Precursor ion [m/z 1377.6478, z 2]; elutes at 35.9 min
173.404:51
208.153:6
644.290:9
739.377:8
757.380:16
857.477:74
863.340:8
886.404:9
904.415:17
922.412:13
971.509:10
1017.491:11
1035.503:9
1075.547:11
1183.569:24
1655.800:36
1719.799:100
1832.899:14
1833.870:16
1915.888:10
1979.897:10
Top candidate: TTDVTGSIM[Oxidation]LPEGTEMAM[Oxidation]PGDNITIK, uncertain, 50% / TTDVTGSIM[Oxidation]LPEGTEM[Oxidation]AMPGDNITIK, outside chance, 5%
Peak annotations for the first candidate:
173.404:51 [unknown]
208.153:6 [unknown]
644.290:9 [b7-H2O+]
739.377:8 [unknown]
757.380:16 [b8-H2O+]
857.477:74 [y8+]
863.340:8 [unknown]
886.404:9 [unknown]
904.415:17 [b9-H2O+]
922.412:13 [b9+]
971.509:10 [b10-CH4SO+]
1017.491:11 [b10-H2O+]
1035.503:9 [b10+]
1075.547:11 [y10+]
1183.569:24 [unknown]
1655.800:36 [y16-CH4SO+]
1719.799:100 [y16+]
1832.899:14 [y17+]
1833.870:16 [unknown]
1915.888:10 [unknown]
1979.897:10 [y18+]

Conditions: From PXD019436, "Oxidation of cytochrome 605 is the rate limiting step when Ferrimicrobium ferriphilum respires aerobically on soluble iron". The sample was taken from Ferrimicrobium acidiphilum DSM 19497. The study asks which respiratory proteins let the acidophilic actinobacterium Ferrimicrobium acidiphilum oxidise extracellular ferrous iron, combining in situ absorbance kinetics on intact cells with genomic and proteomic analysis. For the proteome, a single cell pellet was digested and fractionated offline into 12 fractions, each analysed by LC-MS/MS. Recorded for this sample: strain: DSM 19497; material: cells. The protease used was trypsin. MS instrument: Orbitrap Fusion | fragmentation: HCD.